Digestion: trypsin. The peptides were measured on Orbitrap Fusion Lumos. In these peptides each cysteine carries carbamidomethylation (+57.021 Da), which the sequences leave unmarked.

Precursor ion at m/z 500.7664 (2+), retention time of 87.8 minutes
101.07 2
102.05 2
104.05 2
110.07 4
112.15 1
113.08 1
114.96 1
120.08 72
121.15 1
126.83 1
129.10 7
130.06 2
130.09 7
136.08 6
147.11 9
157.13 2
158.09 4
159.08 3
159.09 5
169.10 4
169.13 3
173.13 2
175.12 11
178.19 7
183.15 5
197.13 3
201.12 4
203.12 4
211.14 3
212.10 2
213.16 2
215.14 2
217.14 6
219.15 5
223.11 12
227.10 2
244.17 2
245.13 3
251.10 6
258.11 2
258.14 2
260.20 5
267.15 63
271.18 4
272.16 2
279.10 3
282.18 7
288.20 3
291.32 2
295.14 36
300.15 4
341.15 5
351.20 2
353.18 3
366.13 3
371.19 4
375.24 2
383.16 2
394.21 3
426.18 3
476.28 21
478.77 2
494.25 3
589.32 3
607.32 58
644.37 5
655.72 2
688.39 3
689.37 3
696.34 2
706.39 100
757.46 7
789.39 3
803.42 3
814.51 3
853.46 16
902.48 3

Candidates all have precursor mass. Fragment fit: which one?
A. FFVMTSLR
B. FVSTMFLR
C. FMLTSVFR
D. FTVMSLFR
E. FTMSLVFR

The answer is A. Number of matched b and y ions: 8 for A, 3 for B, 2 for C, 2 for D and 2 for E.

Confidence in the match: 99%
Annotated peaks: {"y6": 706.39, "F immonium": 120.08, "a2": 267.15, "y5": 607.32, "b2": 295.14, "y4": 476.28, "y7": 853.46, "y1": 175.12, "internal SL": 201.12, "y1-NH3": 158.09, "y2-NH3": 271.18, "b3": 394.21, "y6-H2O": 688.39, "y2": 288.20, "y6-NH3": 689.37, "internal SL-CO": 173.13, "M immonium": 104.05}